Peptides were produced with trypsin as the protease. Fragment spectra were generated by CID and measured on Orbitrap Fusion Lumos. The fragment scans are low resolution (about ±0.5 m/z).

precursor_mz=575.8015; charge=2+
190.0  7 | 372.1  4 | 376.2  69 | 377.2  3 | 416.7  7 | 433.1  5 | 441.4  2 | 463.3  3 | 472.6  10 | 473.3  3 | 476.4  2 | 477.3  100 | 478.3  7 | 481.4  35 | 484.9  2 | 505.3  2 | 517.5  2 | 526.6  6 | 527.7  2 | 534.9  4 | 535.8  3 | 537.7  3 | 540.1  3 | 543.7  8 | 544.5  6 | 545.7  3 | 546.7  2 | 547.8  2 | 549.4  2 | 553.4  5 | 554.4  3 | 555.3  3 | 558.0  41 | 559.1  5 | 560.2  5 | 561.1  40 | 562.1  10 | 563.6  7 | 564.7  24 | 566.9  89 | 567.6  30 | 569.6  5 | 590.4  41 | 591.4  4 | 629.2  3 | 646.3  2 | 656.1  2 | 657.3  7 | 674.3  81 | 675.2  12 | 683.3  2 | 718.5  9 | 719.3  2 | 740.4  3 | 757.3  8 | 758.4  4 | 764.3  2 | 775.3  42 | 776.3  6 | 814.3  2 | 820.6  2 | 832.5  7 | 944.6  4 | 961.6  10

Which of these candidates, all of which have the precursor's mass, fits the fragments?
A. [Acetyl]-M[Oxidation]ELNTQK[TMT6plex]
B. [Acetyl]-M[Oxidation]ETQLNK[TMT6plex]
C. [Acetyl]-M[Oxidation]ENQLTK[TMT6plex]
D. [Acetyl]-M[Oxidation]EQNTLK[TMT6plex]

C, namely [Acetyl]-M[Oxidation]ENQLTK[TMT6plex]. Match counts for b and y ions: 9 for A, 8 for B, 13 for C and 9 for D.

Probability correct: 0.99
Identified fragments:
m/z 477.3: y2
m/z 566.9: prec-H2O^2+
m/z 674.3: b5
m/z 376.2: y1
m/z 775.3: b6
m/z 590.4: y3
m/z 561.1: b4
m/z 481.4: y6^2+
m/z 567.6: prec-NH3^2+
m/z 675.2: b5 M+1
m/z 961.6: y6
m/z 562.1: b4 M+1
m/z 718.5: y4
m/z 757.3: b6-H2O
m/z 190.0: b1
m/z 657.3: b5-NH3
m/z 478.3: y2 M+1
m/z 832.5: y5
m/z 416.7: y5^2+
m/z 776.3: b6 M+1
m/z 433.1: b3
m/z 944.6: y6-NH3
m/z 591.4: y3 M+1
m/z 377.2: y1 M+1
m/z 646.3: a5
m/z 719.3: y4 M+1